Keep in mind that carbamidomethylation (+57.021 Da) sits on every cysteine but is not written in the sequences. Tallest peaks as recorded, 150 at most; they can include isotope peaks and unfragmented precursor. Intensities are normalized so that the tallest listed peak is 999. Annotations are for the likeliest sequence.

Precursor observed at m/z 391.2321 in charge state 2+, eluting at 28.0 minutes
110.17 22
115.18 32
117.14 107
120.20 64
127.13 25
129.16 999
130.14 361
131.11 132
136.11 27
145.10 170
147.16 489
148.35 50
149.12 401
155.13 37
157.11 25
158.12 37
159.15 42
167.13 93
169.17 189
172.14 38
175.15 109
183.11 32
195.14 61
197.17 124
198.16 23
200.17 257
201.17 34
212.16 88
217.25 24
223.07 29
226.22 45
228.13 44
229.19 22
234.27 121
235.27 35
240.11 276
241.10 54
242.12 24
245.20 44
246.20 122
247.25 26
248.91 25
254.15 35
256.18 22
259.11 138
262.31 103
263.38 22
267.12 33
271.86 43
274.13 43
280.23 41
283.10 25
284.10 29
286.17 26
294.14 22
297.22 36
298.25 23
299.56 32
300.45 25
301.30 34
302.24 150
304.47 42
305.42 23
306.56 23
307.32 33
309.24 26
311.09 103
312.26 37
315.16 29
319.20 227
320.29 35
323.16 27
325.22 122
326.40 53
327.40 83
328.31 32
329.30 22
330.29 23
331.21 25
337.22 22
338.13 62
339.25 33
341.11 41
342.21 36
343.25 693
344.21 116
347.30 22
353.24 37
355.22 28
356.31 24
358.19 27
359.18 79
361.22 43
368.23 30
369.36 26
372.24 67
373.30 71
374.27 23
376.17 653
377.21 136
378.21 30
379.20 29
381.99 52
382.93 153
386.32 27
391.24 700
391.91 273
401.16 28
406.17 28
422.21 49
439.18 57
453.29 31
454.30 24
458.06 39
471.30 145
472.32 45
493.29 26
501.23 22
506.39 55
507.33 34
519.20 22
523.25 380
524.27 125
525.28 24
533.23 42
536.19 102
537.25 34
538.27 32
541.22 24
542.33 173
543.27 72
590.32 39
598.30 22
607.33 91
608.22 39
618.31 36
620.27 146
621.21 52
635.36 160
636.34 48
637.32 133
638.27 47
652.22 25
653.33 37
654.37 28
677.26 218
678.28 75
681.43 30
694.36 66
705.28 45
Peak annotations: 129.16 = y1-18 | 147.16 = y1 | 212.16 = a2 | 223.07 = b2-17 | 240.11 = b2 | 246.20 = y2 | 283.10 = a3 | 294.14 = b3-17 | 311.09 = b3 | 325.22 = y3-18 | 343.25 = y3 | 471.30 = y4 | 472.32 = y4 13C | 536.19 = b5 | 537.25 = b5 13C | 542.33 = y5 | 543.27 = y5 13C | 607.33 = a6 | 635.36 = b6 | 636.34 = b6 13C
Top hit: (-17.03)-QQAKPVK
Confidence: 0.99
Modifications: cyclisation to pyroglutamate on the N-terminus
Molecular formula: C35H60N10O10
Precursor mass error: +0.3 ppm
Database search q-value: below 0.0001
Observed mass: 780.450 Da

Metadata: Peptides were generated by digestion with trypsin. Fragmentation technique: HCD. Low-resolution MS/MS; allow 0.5 m/z on fragment masses.